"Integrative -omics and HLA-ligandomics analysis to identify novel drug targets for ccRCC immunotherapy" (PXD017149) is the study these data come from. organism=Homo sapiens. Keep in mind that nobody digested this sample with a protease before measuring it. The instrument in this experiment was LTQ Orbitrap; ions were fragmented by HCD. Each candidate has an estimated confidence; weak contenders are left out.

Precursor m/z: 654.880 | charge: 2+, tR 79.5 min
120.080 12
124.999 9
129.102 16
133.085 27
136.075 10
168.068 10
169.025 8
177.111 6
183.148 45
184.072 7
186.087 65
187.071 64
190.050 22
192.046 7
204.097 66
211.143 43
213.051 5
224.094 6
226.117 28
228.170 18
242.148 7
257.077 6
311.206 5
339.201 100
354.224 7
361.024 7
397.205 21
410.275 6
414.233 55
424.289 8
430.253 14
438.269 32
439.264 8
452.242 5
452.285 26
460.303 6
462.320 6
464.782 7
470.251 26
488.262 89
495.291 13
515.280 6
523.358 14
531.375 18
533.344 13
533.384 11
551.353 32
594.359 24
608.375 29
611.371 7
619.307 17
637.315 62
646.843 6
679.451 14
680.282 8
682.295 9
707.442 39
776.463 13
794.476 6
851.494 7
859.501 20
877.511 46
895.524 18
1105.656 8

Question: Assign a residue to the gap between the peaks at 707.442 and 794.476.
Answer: The observed gap, 87.034, agrees with the residue mass of serine (S), 87.032.

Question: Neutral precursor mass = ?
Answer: 1307.745 Da. Working: subtract the proton mass 1.00728 from the m/z, then multiply by 2.

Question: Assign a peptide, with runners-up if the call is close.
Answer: LPQLVGVSTPLQG
Confidence: 99%
Other contenders: none close

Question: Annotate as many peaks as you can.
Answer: 204.10 -> y2 +QG | 414.23 -> y4 +PL | 515.28 -> y5 +T | 211.14 -> b2 +LP | 339.20 -> b3 +Q | 452.29 -> b4 +L | 551.35 -> b5 +V | 608.38 -> b6 +G | 707.44 -> b7 +V | 794.48 -> b8 +S | 895.52 -> b9 +T | 1105.66 -> b11 +PL | 186.09 -> y2-18 | 187.07 -> y2-17 | 397.21 -> y4-17 | 533.34 -> b5-18 | 776.46 -> b8-18 | 877.51 -> b9-18 | 183.15 -> a2 | 311.21 -> a3 | 424.29 -> a4 | 523.36 -> a5 | 679.45 -> a7 | 226.12 -> PQ internal | 242.15 -> QL internal | 438.27 -> PQLV internal | 495.29 -> PQLVG internal | 594.36 -> PQLVGV internal